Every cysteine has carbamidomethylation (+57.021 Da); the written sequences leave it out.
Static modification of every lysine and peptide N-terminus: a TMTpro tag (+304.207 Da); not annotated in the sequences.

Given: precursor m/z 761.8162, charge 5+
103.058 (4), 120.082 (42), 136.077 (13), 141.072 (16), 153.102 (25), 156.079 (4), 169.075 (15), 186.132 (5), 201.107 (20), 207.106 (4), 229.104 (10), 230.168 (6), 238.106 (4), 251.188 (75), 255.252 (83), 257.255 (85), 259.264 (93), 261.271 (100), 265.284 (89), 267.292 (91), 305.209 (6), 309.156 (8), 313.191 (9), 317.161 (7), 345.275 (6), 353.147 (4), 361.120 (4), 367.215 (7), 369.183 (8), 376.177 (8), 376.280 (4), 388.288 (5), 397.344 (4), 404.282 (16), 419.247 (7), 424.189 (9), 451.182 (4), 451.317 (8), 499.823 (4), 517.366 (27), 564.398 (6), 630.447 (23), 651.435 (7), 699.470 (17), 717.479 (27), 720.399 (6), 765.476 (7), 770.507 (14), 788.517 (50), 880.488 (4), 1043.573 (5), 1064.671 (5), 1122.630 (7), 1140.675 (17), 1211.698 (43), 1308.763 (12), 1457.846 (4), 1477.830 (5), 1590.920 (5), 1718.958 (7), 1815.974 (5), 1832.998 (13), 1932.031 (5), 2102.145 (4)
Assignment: VIISAPS(-18.01)ADAPMFVMGVNQDKYDNSLK
Confidence: toss-up, 50%
Competing matches: VIISAPSAD(-18.01)APMFVMGVNQDKYDNSLK - long shot, 35%; another sequence or form - long shot, 15%
Precursor neutral mass: 3804.045 Da
Peak annotations (top candidate):
- 788.517: b5
- 1211.698: b10
- 120.082: immonium F
- 517.366: b2
- 717.479: b4
- 630.447: b3
- 699.470: b4-H2O
- 1140.675: b9
- 404.282: b1
- 770.507: b5-H2O
- 136.077: immonium Y
- 1832.998: y10
- 1308.763: b11
- 451.317: y1
- 309.156: internal APS(-18.01)A
- 1718.958: y9
- 1122.630: b9-H2O
- 765.476: y4
- 651.435: y3
- 564.398: y2
- 1590.920: y8
- 1815.974: y10-NH3
- 1932.031: y11
- 1043.573: y6
- 353.147: internal PS(-18.01)AD
- 1457.846: y7-H2O
- 2102.145: y13-H2O

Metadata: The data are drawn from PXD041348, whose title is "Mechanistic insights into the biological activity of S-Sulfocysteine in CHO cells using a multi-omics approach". Origin (species): Cricetulus griseus. Sample details: run type: fraction series; strain: CHO-K1 GS; material: cells; extract: tryptic peptides, high pH reversed-phase fraction; fraction: fraction 4. Enzyme: trypsin. Instrument = timsTOF Pro.